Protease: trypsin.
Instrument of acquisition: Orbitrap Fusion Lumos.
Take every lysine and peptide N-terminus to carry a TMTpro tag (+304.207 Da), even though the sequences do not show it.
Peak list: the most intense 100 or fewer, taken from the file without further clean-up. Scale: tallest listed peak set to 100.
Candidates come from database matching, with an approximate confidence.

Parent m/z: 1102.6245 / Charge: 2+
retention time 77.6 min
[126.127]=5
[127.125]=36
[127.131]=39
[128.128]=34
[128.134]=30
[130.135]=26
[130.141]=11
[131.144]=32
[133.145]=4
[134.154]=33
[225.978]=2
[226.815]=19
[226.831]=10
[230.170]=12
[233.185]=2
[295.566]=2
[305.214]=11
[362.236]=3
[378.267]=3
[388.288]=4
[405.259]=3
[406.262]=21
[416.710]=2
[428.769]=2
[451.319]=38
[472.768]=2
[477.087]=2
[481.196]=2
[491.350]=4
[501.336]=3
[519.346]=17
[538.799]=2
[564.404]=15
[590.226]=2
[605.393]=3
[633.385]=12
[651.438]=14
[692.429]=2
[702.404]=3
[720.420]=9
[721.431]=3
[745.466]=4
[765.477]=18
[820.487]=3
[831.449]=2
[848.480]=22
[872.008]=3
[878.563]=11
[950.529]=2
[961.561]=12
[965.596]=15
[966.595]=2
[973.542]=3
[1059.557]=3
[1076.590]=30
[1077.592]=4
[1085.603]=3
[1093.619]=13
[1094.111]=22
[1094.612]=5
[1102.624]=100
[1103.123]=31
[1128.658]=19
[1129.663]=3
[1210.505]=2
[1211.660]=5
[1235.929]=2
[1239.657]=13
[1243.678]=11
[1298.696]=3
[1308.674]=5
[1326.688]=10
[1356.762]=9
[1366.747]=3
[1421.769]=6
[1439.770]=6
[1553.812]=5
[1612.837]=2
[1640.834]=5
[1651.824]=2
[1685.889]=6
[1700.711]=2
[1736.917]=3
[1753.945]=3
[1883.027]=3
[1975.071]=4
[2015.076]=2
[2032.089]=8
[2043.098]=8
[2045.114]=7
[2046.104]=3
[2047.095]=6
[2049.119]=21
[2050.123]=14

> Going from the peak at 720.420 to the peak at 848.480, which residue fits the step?
Gap: 128.060 | Match: glutamine (Q) | Residue mass: 128.059

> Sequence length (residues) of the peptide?
Peptide length = 14 residues.

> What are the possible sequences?
TINSQLDYSLNSLK, probability 0.99

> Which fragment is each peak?
126.127 -> tag reporter | 127.125 -> tag reporter | 127.131 -> tag reporter | 128.128 -> tag reporter | 128.134 -> tag reporter | 130.135 -> tag reporter | 130.141 -> tag reporter | 131.144 -> tag reporter | 133.145 -> tag reporter | 134.154 -> tag reporter | 305.214 -> intact tag | 378.267 -> a1 | 406.262 -> b1 | 451.319 -> y1 | 491.350 -> a2 | 501.336 -> b2-H2O | 519.346 -> b2 | 564.404 -> y2 | 605.393 -> a3 | 633.385 -> b3 | 651.438 -> y3 | 692.429 -> a4 | 702.404 -> b4-H2O | 720.420 -> b4 | 765.477 -> y4 | 820.487 -> a5 | 831.449 -> b5-NH3 | 848.480 -> b5 | 878.563 -> y5 | 961.561 -> b6 | 965.596 -> y6 | 966.595 -> y6 13C | 1059.557 -> b7-NH3 | 1076.590 -> b7 | 1077.592 -> b7 13C | 1093.619 -> precursor-H2O++ | 1094.111 -> precursor-NH3++ | 1094.612 -> precursor-NH3++ 13C | 1102.624 -> precursor++ | 1103.123 -> precursor++ 13C | 1128.658 -> y7 | 1129.663 -> y7 13C | 1211.660 -> a8 | 1239.657 -> b8 | 1243.678 -> y8 | 1298.696 -> a9 | 1308.674 -> b9-H2O | 1326.688 -> b9 | 1356.762 -> y9 | 1421.769 -> b10-H2O | 1439.770 -> b10 | 1553.812 -> b11 | 1640.834 -> b12 | 1685.889 -> y12 | 1736.917 -> b13-NH3 | 1753.945 -> b13

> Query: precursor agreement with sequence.
The calculated m/z equals 1102.6245; accordingly, the error equals 0.0 ppm.

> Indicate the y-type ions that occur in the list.
y1, y2, y3, y4, y5, y6, y7, y8, y9 and y12.

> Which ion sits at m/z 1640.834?
The peak at m/z 1640.834 comes from b12, that is, the first 12 residues (TINSQLDYSLNS), charge 1+.

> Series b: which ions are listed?
b1, b2, b3, b4, b5, b6, b7, b8, b9, b10, b11, b12 and b13.